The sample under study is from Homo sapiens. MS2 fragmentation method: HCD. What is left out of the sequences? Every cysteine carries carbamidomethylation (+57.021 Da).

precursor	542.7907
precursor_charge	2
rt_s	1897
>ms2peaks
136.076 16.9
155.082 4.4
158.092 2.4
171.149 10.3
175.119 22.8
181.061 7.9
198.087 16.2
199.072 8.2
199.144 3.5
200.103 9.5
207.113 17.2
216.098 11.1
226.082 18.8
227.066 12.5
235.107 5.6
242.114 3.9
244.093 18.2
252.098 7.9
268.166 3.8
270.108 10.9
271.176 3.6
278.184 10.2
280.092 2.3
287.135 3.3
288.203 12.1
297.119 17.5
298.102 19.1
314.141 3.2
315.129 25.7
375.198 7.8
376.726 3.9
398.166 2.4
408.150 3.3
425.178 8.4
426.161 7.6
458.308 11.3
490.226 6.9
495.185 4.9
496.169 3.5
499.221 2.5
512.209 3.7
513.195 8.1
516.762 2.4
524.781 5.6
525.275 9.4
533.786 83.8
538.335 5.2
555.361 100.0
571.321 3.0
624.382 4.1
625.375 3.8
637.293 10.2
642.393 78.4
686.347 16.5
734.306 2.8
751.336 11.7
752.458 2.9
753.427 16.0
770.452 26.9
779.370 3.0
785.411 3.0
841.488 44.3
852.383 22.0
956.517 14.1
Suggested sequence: QDAQSPGILR
Assignment confidence: 0.99
Could also be: none
Elemental formula: C45H77N15O16; Theoretical neutral mass: 1083.5673 Da; Error: -0.4 ppm; Intensity explained: 72%; Source protein: CUB domain-containing protein 1 (CDCP1, Q9H5V8); Residues: 318-327; Species: Homo sapiens
Identified fragments: 155.082 [internal PG]; 158.092 [y1-NH3]; 175.119 [y1]; 200.103 [internal AQ]; 216.098 [a2]; 226.082 [b2-H2O]; 227.066 [b2-NH3]; 242.114 [internal SPG]; 244.093 [b2]; 268.166 [internal PGI]; 271.176 [y2-NH3]; 278.184 [y5++]; 287.135 [a3]; 288.203 [y2]; 297.119 [b3-H2O]; 298.102 [b3-NH3]; 315.129 [b3]; 376.726 [y7-H2O++]; 425.178 [b4-H2O]; 426.161 [b4-NH3]; 458.308 [y4]; 512.209 [b5-H2O]; 513.195 [b5-NH3]; 533.786 [precursor-H2O++]; 538.335 [y5-NH3]; 555.361 [y5]; 624.382 [y6-H2O]; 642.393 [y6]; 753.427 [y7-NH3]; 770.452 [y7]; 779.370 [b8-H2O]; 841.488 [y8]; 956.517 [y9]